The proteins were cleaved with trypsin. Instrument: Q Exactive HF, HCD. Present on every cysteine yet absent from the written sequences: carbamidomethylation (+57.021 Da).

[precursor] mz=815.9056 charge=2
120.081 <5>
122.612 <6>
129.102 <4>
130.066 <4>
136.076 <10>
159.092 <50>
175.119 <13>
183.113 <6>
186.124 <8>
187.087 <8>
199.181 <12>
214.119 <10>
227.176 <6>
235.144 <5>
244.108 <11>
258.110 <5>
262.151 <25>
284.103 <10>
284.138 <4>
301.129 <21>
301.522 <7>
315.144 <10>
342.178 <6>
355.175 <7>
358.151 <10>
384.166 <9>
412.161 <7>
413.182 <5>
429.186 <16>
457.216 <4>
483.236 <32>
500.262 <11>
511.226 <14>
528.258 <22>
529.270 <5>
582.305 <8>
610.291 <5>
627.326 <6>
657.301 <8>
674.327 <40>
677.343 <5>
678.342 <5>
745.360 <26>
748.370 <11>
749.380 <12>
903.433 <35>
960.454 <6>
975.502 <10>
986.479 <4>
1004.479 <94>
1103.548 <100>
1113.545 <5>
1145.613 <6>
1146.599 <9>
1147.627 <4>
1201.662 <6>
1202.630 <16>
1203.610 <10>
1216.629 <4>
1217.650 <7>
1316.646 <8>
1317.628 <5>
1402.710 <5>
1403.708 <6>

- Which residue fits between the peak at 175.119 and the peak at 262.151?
  Taking the difference yields 87.032, in agreement with serine (S), residue mass 87.032.

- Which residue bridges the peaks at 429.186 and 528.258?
  Gap 99.072: valine (V), residue mass 99.068.

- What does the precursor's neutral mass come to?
  Taking the proton mass 1.00728 off the m/z and then multiplying by 2 gives 1629.797 Da.

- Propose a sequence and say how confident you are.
  AGWNVVTSAAPWESR - almost certain, 99%

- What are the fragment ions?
  159.092 = immonium W | 175.119 = y1 | 186.124 = int NV-28 | 214.119 = int NV | 244.108 = int GW | 262.151 = y2 | 284.138 = int PW | 301.129 = int WN | 315.144 = b3 | 355.175 = int APW | 358.151 = int GWN | 412.161 = b4-17 | 413.182 = int PWE | 429.186 = b4 | 457.216 = int GWNV | 500.262 = a5 | 511.226 = b5-17 | 528.258 = b5 | 610.291 = b6-17 | 627.326 = b6 | 657.301 = y5-17 | 674.327 = y5 | 745.360 = y6 | 903.433 = y8 | 986.479 = y9-18 | 1004.479 = y9 | 1103.548 = y10 | 1202.630 = y11 | 1316.646 = y12
Probable co-eluting peptide: ILGEAGLNIAGMQVSR (2+, m/z 814.95): 227.176 = b2 | 677.343 = y6 | 975.502 = y9 | 1145.613 = y11 | 1402.710 = y14